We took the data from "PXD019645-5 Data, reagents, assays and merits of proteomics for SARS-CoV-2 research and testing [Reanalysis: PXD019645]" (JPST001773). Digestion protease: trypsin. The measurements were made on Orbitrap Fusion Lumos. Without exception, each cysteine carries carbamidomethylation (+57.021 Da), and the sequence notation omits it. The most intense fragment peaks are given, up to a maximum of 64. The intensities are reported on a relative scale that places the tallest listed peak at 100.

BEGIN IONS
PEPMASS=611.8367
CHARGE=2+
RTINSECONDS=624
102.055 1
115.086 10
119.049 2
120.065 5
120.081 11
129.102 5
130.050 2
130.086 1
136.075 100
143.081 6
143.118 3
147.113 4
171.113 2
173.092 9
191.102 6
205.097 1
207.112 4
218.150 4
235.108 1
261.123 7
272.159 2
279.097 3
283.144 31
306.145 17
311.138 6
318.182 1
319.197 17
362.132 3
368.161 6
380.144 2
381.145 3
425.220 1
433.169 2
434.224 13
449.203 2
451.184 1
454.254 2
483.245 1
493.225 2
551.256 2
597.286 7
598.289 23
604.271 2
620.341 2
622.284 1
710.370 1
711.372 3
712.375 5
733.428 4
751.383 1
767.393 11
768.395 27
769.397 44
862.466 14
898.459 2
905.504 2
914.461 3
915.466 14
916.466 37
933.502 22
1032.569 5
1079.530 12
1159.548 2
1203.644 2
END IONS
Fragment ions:
120.065  y1
191.102  y2
620.341  b5
733.428  b6
862.466  b7
933.502  b8
1032.569  b9
102.055  y1-H2O
173.092  y2-H2O
272.159  y3-H2O
905.504  a8
493.225  internal-SYLE
136.075  imm Y
Peptide matches:
  KLQSYLEAVAT (confidence 99%)
Formula: C55H91N13O18
Cleavages seen: 6 of 10
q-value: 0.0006